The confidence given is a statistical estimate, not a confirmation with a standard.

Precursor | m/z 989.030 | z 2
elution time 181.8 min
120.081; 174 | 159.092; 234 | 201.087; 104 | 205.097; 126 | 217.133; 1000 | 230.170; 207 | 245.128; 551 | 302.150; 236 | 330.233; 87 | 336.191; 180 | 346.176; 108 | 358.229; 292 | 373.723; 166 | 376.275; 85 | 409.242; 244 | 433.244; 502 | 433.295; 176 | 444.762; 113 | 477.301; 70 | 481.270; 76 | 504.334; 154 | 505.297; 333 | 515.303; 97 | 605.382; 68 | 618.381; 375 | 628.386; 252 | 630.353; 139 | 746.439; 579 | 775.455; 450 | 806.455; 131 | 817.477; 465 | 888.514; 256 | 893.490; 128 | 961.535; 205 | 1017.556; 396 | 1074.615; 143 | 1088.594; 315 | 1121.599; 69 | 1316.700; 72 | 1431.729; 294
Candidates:
#1 [TMT6plex]-QFLQAAEAIDDIPFGI (firm, 99%)
Mods: a TMT 6/10/11-plex tag on the N-terminus
Intensity explained: 69%
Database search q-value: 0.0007
Taxon: Homo sapiens
Cleavage: one end was not made by the enzyme
Peak annotations: y3 (336.191) | y4 (433.244) | b1 (358.229) | b2 (505.297) | b3 (618.381) | b4 (746.439) | b5 (817.477) | b6 (888.514) | b7 (1017.556) | b8 (1088.594) | b10 (1316.700) | b11 (1431.729) | a1 (330.233) | a2 (477.301) | internal-AE (201.087) | internal-FG (205.097) | internal-PF-CO (217.133) | internal-PF (245.128) | internal-PFG (302.150) | imm(F) (120.081) | whole tag (230.170)

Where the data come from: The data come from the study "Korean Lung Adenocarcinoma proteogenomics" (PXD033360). Species sampled: Homo sapiens. Sample details: material: lung tissue; clinical group: never-smoker lung adenocarcinoma without EGFR or ALK alteration; extract: tryptic peptides, high-pH reversed-phase fraction, global proteome; fraction: 18. Digestion: trypsin. Fragmentation by HCD; spectra measured on Q Exactive.